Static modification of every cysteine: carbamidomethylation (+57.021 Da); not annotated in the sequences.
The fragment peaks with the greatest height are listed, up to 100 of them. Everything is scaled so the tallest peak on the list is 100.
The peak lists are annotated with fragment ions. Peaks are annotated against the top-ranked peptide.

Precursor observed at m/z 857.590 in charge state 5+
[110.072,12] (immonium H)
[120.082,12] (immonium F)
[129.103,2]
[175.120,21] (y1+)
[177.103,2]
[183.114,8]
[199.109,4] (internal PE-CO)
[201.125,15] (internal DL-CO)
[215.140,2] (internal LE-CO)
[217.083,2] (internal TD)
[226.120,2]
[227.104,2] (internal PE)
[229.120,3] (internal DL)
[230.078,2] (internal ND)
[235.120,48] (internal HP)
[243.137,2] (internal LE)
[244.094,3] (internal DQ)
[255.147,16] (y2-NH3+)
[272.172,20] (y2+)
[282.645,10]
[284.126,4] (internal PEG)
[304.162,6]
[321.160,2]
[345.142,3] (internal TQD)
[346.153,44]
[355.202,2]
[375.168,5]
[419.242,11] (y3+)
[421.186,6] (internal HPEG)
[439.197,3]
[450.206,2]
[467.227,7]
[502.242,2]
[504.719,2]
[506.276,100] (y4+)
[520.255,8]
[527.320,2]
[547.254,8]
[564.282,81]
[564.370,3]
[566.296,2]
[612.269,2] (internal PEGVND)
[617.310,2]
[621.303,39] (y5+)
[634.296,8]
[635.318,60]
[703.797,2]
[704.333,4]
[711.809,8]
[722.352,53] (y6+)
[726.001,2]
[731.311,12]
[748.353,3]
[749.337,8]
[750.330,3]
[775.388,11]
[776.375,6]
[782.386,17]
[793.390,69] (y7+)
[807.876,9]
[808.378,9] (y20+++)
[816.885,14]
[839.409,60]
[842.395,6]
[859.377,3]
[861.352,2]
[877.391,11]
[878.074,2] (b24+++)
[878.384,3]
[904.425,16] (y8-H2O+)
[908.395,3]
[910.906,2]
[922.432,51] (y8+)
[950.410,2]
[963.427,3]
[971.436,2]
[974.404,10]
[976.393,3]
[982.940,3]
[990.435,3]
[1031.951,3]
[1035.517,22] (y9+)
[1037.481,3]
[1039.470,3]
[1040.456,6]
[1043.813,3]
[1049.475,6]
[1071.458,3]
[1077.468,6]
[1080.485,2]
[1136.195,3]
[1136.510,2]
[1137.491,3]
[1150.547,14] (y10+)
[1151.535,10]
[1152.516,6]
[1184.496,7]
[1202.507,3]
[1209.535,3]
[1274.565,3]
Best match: [Acetyl]-STSATAASHTRHPEGVNDQMEERPICTQDLEATDSFPR (very likely, 90%)
Mods: acetylation on the N-terminus; Calculated monoisotopic mass: 4282.9244 Da; Organism: Homo sapiens; Observed mass: 4282.914 Da; Order not shown by the fragments: S1-D18, Q19-P24, I25-Q28

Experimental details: Derived from Homo sapiens. Frag. method: HCD.